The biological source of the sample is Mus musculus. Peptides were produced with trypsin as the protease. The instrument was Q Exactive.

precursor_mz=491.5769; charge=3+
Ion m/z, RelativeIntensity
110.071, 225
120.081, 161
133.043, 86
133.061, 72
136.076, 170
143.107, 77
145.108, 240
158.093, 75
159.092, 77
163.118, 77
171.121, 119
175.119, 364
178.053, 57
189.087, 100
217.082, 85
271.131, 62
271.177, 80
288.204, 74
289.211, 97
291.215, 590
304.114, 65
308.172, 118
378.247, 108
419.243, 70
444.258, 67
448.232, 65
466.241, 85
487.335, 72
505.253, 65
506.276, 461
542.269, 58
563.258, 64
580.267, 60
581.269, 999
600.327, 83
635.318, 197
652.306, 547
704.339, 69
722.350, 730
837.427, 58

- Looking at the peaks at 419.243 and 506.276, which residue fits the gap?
  Gap 87.033: serine (S), residue mass 87.032.

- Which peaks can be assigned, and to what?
  175.119 is y1 +R, 288.204 is y2 +I, 419.243 is y3 +M, 506.276 is y4 +S, 635.318 is y5 +E, 722.350 is y6 +S, 308.172 is b1 +(itraq4)-Y, 466.241 is b3 +AS, 581.269 is b4 +N(deam), 652.306 is b5 +A, 158.093 is y1-NH3, 271.177 is y2-NH3, 704.339 is y6-H2O, 448.232 is b3-H2O, 563.258 is b4-H2O, 189.087 is int SE-CO, 217.082 is int SE, 304.114 is int SES, 136.076 is imm. Y, 145.108 is tag ion

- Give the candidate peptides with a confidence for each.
  (itraq4)-YASN(deam)AVSESMIR [very strong]

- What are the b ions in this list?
  b1, b3, b4 and b5.

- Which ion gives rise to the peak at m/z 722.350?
  The ion y6 accounts for m/z 722.350: the last 6 residues (SESMIR), charge 1+.

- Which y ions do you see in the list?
  y1, y2, y3, y4, y5 and y6.

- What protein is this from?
  Aspartyl aminopeptidase (Dnpep, Q9Z2W0), residues 379 to 390 (shared; other genes: 1).